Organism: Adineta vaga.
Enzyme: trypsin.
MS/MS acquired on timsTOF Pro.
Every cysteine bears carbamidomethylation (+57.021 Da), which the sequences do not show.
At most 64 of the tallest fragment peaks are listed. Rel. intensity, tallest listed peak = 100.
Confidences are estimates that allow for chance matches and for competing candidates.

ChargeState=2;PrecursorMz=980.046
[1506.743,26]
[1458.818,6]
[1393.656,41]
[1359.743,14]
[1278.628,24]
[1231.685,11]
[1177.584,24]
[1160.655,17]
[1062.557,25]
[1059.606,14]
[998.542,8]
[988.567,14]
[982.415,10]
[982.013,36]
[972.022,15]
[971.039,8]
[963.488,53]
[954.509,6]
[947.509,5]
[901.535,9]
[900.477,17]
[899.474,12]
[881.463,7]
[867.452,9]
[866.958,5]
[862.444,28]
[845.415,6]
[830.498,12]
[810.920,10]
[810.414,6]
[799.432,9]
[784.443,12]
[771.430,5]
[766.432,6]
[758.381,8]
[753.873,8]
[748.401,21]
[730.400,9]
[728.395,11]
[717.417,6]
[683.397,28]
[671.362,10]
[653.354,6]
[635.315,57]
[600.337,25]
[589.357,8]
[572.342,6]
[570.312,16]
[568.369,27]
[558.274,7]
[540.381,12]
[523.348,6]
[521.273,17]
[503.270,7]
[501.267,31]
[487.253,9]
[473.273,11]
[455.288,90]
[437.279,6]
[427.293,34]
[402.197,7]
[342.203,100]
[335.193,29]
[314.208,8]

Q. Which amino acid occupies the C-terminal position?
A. Residue: lysine (K).

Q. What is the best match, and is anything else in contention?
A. LSSNVVQATASALQDLTIK
Certainty: 99%

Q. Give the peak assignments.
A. b5 (501.267) | b6 (600.337) | b9 (900.477) | y11 (1160.655) | y13 (1359.743) | y9 (988.567) | y10 (1059.606) | y7 (830.498) | a5 (473.273) | y12 (1231.685) | b7 (728.395) | b8 (799.432) | y8 (901.535) | y5 (589.357) | precursor-H2O++ (971.039) | b4 (402.197) | y6 (717.417) | y14 (1458.818) | a6 (572.342)

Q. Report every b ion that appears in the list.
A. b4, b5, b6, b7, b8 and b9.